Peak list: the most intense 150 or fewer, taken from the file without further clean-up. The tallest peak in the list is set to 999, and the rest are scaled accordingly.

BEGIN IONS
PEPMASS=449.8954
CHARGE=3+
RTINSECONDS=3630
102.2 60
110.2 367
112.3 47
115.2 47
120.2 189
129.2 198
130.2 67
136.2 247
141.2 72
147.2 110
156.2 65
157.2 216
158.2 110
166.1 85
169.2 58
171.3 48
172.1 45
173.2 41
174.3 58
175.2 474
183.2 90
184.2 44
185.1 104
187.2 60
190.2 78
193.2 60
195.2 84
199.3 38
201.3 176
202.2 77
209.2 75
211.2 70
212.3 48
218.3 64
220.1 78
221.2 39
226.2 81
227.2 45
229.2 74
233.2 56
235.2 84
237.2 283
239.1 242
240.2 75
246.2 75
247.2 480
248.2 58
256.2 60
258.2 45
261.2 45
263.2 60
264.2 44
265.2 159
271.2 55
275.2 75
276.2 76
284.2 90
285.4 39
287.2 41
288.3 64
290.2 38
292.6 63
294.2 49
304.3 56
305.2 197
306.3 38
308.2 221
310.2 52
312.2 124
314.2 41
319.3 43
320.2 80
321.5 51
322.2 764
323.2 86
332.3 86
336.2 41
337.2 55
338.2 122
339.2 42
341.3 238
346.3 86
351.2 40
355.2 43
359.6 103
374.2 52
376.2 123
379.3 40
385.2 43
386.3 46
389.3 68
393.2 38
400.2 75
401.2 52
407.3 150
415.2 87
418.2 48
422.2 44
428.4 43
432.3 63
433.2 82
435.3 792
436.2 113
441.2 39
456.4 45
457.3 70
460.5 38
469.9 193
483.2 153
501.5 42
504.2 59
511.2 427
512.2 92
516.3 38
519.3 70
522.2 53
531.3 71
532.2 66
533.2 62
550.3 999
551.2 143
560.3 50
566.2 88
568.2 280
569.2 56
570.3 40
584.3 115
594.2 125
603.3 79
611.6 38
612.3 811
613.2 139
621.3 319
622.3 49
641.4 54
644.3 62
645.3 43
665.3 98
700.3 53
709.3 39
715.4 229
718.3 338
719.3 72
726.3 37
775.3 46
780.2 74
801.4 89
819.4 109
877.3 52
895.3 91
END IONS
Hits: {"EYVHTPADLFR": "firm, 99%"}
PTMs: none
Elemental formula: C62H90N16O18
Monoisotopic mass: 1346.6619 Da
Bond coverage: 7 of 10
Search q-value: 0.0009
Assignments:
550.3,y(4)
435.3,y(3)
322.2,y(2)
175.2,y(1)
511.2,b(4)-H2O
110.2,imm. H
718.3,y(6)
621.3,y(5)
136.2,imm. Y
157.2,y(1)-H2O
305.2,y(2)-NH3
120.2,imm. F
265.2,a(2) or b(4)^2
551.2,y(4) M+1
436.2,y(3) M+1
819.4,y(7)
359.6,y(6)^2
512.2,b(4)-H2O M+1
719.3,y(6) M+1
622.3,y(5) M+1

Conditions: The sample material stems from Salmonella phage SPN3US. The study asks whether mass spectrometry can characterise the proteome of the giant Salmonella phage SPN3US during liquid infection of Salmonella Typhimurium. Cultures were infected with phage or mock-infected with buffer and sampled at several time points after infection. Whole-cell proteins were separated by SDS-PAGE and each lane was cut into slices for LC-MS/MS. Conditions of this sample: material: cells; medium: M9CA medium with glucose. Digest: trypsin. Instrument for these spectra: Orbitrap Fusion Lumos. Low-resolution MS/MS; allow 0.5 m/z on fragment masses.